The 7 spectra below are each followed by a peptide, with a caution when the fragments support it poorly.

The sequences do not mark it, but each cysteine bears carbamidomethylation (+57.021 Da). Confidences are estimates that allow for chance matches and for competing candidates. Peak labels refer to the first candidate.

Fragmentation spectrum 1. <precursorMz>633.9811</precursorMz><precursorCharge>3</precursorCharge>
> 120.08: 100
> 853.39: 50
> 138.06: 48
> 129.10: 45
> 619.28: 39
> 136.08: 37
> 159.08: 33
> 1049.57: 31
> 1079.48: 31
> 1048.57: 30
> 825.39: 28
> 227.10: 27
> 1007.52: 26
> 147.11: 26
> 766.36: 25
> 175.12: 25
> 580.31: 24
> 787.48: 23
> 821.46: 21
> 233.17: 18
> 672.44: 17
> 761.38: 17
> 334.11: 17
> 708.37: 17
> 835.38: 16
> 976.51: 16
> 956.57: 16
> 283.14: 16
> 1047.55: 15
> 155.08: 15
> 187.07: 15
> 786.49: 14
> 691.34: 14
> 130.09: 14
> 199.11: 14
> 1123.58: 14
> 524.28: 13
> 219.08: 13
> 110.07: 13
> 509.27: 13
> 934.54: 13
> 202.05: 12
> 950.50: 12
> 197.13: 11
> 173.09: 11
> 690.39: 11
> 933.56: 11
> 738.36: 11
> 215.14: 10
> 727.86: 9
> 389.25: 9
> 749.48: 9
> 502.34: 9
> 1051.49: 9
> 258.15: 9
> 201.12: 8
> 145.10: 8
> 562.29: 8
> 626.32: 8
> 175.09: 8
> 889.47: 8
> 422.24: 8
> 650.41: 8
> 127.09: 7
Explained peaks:
120.08 F immonium
129.10 y1-H2O+
130.09 y1-NH3+
147.11 y1+
258.15 y2-NH3+
422.24 y3+
509.27 y4+
524.28 y9++
580.31 y5+
619.28 b5+
691.34 y6-NH3+
708.37 y6+
738.36 a6+
766.36 b6+
821.46 y7+
825.39 a7+
835.38 b7-H2O+
853.39 b7+
950.50 y8+
1047.55 y9+
1051.49 a9+
1079.48 b9+
Proposed peptide: (+42.01)-RFGSEFSPELQASFQK - moderate, 70%

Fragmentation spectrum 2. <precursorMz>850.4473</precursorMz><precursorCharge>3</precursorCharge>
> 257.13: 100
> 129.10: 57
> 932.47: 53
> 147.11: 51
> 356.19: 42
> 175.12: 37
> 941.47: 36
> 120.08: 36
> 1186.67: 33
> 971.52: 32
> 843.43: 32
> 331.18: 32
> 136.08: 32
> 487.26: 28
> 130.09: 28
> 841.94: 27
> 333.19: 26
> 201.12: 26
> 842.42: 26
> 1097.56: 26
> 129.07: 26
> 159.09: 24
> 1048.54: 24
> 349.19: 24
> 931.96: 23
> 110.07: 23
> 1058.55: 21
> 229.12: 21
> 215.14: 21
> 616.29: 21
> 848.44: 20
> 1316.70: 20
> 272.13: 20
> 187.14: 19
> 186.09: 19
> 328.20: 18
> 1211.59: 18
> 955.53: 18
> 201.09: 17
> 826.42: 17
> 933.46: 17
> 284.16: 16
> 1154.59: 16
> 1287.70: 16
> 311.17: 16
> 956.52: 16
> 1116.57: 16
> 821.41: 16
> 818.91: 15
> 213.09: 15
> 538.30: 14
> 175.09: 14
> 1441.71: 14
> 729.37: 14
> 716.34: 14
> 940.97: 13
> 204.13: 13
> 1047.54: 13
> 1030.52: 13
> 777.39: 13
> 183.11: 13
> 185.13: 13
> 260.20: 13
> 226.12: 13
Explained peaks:
110.07 H immonium
129.07 b2+
129.10 y1-H2O+
130.09 y1-NH3+
147.11 y1+
159.09 W immonium
186.09 internal GAG
257.13 b3+
328.20 a4+
331.18 y2-H2O+
349.19 y2+
356.19 b4+
538.30 b6-H2O+
931.96 y18-H2O++
932.47 y18-NH3++
940.97 y18++
971.52 y8+
1058.55 y9+
1097.56 y21++
Proposed peptide: AGQVVTIWAAGAGATHSPPTDLVW(+15.99)K - weak, 40%

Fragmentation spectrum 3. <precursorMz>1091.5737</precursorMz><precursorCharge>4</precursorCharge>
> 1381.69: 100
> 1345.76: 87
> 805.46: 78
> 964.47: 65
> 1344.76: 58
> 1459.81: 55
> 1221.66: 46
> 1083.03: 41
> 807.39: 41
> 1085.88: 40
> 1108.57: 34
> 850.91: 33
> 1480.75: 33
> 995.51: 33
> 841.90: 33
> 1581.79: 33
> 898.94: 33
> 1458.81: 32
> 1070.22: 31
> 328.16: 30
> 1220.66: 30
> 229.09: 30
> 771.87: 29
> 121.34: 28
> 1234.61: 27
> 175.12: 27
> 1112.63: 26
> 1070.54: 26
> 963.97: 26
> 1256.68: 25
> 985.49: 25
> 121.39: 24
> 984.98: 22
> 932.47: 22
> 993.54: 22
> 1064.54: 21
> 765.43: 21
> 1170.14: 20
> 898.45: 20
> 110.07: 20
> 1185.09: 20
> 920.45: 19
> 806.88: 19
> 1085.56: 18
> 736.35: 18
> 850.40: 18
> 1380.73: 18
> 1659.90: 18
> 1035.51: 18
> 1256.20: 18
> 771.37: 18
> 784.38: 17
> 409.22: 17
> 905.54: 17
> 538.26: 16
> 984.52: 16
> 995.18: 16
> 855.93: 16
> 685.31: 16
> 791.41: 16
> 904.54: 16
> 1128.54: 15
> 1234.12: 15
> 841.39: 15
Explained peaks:
110.07 H immonium
175.12 y1+
229.09 b2+
328.16 b3+
409.22 b4-H2O+
984.52 b9+
995.18 y27+++
995.51 y27+++ iso1
1112.63 y20++
1170.14 y21++
1220.66 y22++
1256.20 y23++
1380.73 b13+
Proposed peptide: NNVVSVNKEPVAEPDIM(+15.99)ATN(+0.98)GVVHVITNVLQPPANRPQER - moderate, 70%; alternatively NNVVSVNKEPVAEP(+15.99)DIMATN(+0.98)GVVHVITNVLQPPANRPQER - very weak, 5%

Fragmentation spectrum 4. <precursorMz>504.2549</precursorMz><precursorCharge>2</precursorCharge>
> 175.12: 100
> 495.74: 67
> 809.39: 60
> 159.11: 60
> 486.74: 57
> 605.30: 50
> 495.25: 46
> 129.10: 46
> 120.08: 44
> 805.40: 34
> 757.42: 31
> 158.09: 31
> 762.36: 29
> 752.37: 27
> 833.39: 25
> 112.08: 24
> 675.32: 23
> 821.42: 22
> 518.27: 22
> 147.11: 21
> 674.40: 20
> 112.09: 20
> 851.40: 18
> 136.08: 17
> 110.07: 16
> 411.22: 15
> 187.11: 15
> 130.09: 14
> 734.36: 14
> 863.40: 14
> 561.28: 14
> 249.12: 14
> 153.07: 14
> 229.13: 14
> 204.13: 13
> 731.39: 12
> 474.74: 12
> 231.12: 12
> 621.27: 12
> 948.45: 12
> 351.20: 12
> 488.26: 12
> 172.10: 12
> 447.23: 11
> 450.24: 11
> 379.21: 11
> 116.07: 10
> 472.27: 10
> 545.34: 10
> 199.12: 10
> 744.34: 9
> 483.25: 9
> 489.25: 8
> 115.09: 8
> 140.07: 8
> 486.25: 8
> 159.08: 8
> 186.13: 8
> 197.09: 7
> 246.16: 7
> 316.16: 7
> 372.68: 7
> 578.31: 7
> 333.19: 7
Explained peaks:
112.09 R-NH3 immonium
120.08 F immonium
158.09 y1-NH3+
159.08 internal SA
175.12 y1+
199.12 b1+
229.13 y2-NH3+
246.16 y2+
316.16 y3-NH3+
333.19 y3+
372.68 b7-H2O++
447.23 y4+
495.25 p-H2O++
495.74 p-NH3++
518.27 y5+
561.28 b5+
605.30 y6+
675.32 b6+
734.36 y7-H2O+
744.34 b7-H2O+
752.37 y7+
762.36 b7+
805.40 a8+
809.39 y8+
833.39 b8+
Proposed peptide: (+42.01)-RGFSANSAR - strong, 90%

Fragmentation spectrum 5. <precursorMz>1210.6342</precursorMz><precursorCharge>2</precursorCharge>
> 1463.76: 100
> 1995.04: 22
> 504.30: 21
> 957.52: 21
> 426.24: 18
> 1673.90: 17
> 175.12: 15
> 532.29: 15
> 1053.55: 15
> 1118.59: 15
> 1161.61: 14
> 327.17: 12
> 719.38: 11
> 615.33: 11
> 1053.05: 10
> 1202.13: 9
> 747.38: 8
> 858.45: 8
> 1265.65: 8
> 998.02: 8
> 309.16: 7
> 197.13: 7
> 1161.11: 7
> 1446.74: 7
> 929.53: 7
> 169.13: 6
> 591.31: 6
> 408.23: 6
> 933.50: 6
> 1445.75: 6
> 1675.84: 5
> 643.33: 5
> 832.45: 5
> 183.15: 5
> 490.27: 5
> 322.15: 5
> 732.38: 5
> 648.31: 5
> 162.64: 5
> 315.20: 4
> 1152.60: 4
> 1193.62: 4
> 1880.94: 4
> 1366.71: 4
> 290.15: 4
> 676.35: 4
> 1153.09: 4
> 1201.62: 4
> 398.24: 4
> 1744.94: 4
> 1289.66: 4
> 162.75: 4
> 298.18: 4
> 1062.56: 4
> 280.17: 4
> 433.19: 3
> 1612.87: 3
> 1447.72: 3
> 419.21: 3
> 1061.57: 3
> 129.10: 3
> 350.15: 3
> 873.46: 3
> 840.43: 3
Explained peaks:
169.13 a2+
175.12 y1+
197.13 b2+
280.17 b3-H2O+
290.15 y2+
298.18 b3+
309.16 internal PTQ-H2O
322.15 internal P(+15.99)HA
327.17 internal PTQ
398.24 a4+
408.23 b4-H2O+
419.21 internal P(+15.99)HAP
426.24 b4+
490.27 y4+
532.29 internal P(+15.99)HAPI
591.31 y5+
643.33 b12-NH3++
648.31 internal PTQP(+15.99)HA
676.35 b6+
719.38 y6+
732.38 y13++
747.38 b7+
832.45 y7+
929.53 a9+
933.50 y8+
957.52 b9+
998.02 y18++
1053.05 y19-H2O++
1053.55 y19-NH3++
1061.57 y9+
1118.59 y10+
1152.60 y21-NH3++
1161.11 y21++
1161.61 y21++ iso1
1201.62 p-H2O++
1202.13 p-NH3++
1265.65 y11+
1366.71 y12+
1445.75 y13-H2O+
1446.74 y13-NH3+
1463.76 y13+
1673.90 y15+
1744.94 y16+
1995.04 y18+
Proposed peptide: VPTQP(+15.99)HAPIPTFGQTIQTTVDR - weak, 40%; alternatively VPTQPH(+15.99)APIPTFGQTIQTTVDR - very weak, 30%

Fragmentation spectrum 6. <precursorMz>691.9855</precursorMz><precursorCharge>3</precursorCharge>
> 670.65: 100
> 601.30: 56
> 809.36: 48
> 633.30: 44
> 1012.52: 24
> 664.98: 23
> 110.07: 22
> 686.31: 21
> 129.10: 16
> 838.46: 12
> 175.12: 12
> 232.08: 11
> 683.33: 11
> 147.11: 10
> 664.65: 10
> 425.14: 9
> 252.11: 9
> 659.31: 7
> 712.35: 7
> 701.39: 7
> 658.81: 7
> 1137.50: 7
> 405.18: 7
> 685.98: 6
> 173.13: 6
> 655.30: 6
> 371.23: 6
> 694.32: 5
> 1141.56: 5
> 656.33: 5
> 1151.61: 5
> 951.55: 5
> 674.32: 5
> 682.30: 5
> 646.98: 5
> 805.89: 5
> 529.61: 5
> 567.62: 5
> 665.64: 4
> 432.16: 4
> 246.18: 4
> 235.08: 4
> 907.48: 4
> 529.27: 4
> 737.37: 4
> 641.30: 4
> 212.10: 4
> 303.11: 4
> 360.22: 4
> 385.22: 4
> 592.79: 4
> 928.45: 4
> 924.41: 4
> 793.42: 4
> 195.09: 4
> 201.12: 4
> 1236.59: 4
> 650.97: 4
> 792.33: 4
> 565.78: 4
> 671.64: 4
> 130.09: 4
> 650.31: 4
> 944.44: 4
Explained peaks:
110.07 H immonium
175.12 y1+
195.09 b2+
385.22 internal DLR
405.18 b7++
425.14 b4+
601.30 y10-CH4SO++
633.30 y10++
655.30 b11++
670.65 p-CH4SO+++
682.30 y11-NH3++
685.98 p-H2O+++
686.31 p-NH3+++
694.32 b6+
792.33 b7-NH3+
809.36 b7+
Proposed peptide: HGDDLRN(+0.98)TRNEISEM(+15.99)NR - weak, 55%

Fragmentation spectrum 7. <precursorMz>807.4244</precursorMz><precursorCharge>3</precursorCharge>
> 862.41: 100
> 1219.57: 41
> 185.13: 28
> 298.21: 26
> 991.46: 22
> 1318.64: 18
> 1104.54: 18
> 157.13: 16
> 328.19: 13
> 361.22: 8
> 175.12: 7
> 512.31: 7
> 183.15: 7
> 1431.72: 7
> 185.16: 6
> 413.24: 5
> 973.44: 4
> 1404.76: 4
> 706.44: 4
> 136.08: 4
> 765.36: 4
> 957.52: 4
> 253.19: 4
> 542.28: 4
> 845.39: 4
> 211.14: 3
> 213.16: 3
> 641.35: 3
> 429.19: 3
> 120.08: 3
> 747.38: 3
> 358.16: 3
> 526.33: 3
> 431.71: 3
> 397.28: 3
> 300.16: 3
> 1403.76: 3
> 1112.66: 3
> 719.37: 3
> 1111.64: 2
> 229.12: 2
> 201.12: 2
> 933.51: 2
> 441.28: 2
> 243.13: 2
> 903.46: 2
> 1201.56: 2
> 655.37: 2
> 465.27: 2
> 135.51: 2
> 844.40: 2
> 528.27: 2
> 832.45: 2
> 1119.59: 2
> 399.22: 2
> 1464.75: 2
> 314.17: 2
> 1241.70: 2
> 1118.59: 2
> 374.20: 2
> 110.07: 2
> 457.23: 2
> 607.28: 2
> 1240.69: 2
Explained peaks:
110.07 H immonium
120.08 F immonium
175.12 y1+
185.13 a2+
314.17 b3+
374.20 b7++
719.37 y6+
747.38 b7+
832.45 y7+
933.51 y8+
957.52 b9+
1118.59 y10+
1119.59 y10+ iso1
Proposed peptide: VP(+15.99)TQPHAPIPTFGQTIQTTVDR - very weak, 35%

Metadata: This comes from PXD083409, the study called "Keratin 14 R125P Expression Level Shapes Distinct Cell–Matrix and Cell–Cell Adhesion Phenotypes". Organism: Homo sapiens. The study asks how the expression level of the dominant keratin 14 R125P mutation, which causes epidermolysis bullosa simplex, reshapes the adhesome and matrisome. Integrin adhesion complexes were isolated from isogenic human keratinocyte lines expressing defined ratios of wild-type and mutant K14 and quantified by label-free spectral-count proteomics. The digestion used trypsin. Recorded on Q Exactive HF.